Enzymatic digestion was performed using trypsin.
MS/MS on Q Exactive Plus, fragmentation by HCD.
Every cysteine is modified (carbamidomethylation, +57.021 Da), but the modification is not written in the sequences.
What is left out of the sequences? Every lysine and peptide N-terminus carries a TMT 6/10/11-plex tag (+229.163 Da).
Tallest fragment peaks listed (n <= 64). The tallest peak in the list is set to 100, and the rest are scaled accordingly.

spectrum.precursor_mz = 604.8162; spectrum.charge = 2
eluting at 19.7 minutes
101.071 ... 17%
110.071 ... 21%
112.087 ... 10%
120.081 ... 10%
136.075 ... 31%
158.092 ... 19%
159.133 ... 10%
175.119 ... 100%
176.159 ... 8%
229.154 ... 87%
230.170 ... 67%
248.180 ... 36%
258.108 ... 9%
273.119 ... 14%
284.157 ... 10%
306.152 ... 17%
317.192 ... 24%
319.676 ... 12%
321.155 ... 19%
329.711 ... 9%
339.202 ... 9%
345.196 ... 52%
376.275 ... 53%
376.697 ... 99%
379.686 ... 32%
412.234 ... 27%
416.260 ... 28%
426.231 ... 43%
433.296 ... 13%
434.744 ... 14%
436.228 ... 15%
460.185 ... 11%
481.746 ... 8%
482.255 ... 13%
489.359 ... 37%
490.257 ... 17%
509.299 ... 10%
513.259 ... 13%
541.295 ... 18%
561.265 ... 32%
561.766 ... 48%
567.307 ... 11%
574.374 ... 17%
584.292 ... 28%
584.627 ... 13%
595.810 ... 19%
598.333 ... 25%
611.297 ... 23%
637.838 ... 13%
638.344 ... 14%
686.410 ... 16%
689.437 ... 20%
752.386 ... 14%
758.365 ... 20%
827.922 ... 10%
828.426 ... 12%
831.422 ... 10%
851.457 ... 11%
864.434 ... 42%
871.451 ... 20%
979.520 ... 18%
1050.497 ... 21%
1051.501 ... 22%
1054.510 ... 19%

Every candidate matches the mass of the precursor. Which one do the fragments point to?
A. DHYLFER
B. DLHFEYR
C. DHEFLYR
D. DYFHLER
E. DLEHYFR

Which one? C, DHEFLYR.

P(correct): 99%
Peak assignments: Imm-H = 110.071, Imm-R-NH3 = 112.087, Imm-F = 120.081, Imm-Y = 136.075, y1-NH3 = 158.092, y1 = 175.119, tag ion = 230.170, y2-NH3 = 321.155, b1 = 345.196, b4(2+) = 379.686, b5(2+) = 436.228, b2 = 482.255, p-H2O(2+) = 595.810, y4 = 598.333, b3 = 611.297, b4 = 758.365, y6 = 864.434, b5 = 871.451